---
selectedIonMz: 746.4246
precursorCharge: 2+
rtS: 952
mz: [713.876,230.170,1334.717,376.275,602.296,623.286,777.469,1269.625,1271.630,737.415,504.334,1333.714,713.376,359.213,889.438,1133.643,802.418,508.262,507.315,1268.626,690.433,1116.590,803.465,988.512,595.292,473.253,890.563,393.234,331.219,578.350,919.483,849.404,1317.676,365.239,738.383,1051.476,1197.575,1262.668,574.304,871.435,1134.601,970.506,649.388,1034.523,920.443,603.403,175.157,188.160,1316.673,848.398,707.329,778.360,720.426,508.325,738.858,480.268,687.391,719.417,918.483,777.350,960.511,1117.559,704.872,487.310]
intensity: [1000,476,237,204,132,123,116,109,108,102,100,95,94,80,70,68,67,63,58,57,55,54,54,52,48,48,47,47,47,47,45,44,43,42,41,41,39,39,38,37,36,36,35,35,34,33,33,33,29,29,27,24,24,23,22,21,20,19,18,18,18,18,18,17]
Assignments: y1 +K[TMT6plex] at 376.275, y2 +Q at 504.334, y3 +V at 603.403, y4 +S at 690.433, y5 +S at 777.469, y6 +L at 890.563, y8 +NE at 1133.643, b1 +[TMT6plex]-E at 359.213, b2 +N at 473.253, b3 +E at 602.296, b5 +LS at 802.418, b6 +S at 889.438, b7 +V at 988.512, b8 +Q at 1116.590, y2-NH3 at 487.310, b6-H2O at 871.435, b7-H2O at 970.506, a1 at 331.219, a3 at 574.304, precursor-H2O++ at 737.415, cleaved tag at 230.170
ID: [TMT6plex]-ENELSSVQK[TMT6plex]
Conf.: confident, 99%
Close rivals: none found
PTMs: a TMT 6/10/11-plex tag on the N-terminus and a TMT 6/10/11-plex tag on K9
Share of listed intensity explained: 38%
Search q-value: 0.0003
Measured neutral mass: 1490.835 Da
Residues the ladder does not order: none

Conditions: Taxon: Gallus gallus. Protein cleavage by trypsin. The instrument in this experiment was Q Exactive Plus; ions were fragmented by HCD.